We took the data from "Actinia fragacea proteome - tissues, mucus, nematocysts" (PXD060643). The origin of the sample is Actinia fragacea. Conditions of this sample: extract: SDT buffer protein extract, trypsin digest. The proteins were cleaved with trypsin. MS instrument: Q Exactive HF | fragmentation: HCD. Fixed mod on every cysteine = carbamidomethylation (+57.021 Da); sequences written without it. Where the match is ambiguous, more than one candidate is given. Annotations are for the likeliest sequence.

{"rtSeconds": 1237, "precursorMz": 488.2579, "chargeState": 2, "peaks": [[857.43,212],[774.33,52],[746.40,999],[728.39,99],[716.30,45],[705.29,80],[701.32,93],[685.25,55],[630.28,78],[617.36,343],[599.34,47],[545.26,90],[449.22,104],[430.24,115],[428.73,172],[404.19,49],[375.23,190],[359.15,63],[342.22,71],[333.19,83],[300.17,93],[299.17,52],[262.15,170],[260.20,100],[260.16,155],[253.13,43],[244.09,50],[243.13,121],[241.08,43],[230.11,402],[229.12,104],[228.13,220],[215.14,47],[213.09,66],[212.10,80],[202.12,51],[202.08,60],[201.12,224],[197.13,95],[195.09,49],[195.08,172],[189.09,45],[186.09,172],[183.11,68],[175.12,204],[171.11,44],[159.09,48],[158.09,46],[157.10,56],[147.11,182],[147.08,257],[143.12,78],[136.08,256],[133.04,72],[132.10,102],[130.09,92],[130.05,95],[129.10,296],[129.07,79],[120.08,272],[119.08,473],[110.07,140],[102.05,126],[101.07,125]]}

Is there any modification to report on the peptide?
No, nothing to report.

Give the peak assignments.
y(1) +R at 175.12; y(2) +S at 262.15; y(3) +L at 375.23; y(5) +EL at 617.36; y(6) +E at 746.40; b(2) +TQ at 230.11; b(3) +E at 359.15; y(1)-NH3 at 158.09; y(5)-H2O at 599.34; y(6)-H2O at 728.39; y(7)-NH3 at 857.43; y(7)-H2O^2 at 428.73; b(2)-H2O at 212.10; b(2)-NH3 at 213.09; a(2) at 202.12; imm(Q) at 101.07; imm(E) at 102.05

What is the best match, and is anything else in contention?
TQEELLSR (99%)

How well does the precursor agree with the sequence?
-2.1 ppm, based on a calculated m/z of 488.2589.

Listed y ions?
y1, y2, y3, y5 and y6.

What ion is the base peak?
The peak at m/z 746.40 belongs to y(6), i.e. the last 6 residues (EELLSR), charge 1+.